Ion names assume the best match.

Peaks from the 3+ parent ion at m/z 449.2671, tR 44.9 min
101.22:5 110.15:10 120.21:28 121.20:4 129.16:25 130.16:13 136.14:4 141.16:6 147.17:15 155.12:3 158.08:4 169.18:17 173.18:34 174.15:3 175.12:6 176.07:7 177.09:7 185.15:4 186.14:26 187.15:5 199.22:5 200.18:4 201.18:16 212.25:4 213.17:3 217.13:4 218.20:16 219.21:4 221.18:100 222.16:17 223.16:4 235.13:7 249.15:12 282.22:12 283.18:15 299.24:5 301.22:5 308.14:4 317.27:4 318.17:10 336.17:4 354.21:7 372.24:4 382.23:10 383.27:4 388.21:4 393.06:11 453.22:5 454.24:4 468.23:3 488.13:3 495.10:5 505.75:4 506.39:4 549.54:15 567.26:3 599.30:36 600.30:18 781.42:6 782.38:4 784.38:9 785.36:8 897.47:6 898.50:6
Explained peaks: 147.17: y1 +K, 218.20: y2 +A, 317.27: y3 +V, 388.21: y4 +A, 599.30: y6 +PN, 784.38: y7 +K(+57.02), 393.06: y7++, 549.54: y10++ +SII, 249.15: b2 +TF, 336.17: b3 +S, 129.16: y1-H2O, 201.18: y2-NH3, 299.24: y3-H2O, 318.17: b3-H2O, 221.18: a2, 308.14: a3, 120.21: imm(F)
Candidate peptides:
  TFSIIK(+57.02)PNAVAK (probable)
Modifications: carbamidomethylation on K6
Molecular formula: C62H104N16O17
Theoretical neutral mass: 1344.7765 Da
Explained intensity: 48%
Backbone bonds with an ion: 8 of 11
Neutral mass: 1344.779 Da
Stretches of unproven order: T1-F2, P7-N8

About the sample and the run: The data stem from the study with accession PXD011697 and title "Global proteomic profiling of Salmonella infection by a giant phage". The material is from Salmonella phage SPN3US. The sample: material: cells; medium: M9CA medium with glucose. Digest: trypsin. The mass spectrometer was Orbitrap Fusion Lumos. Fragment tolerance: 0.5 m/z.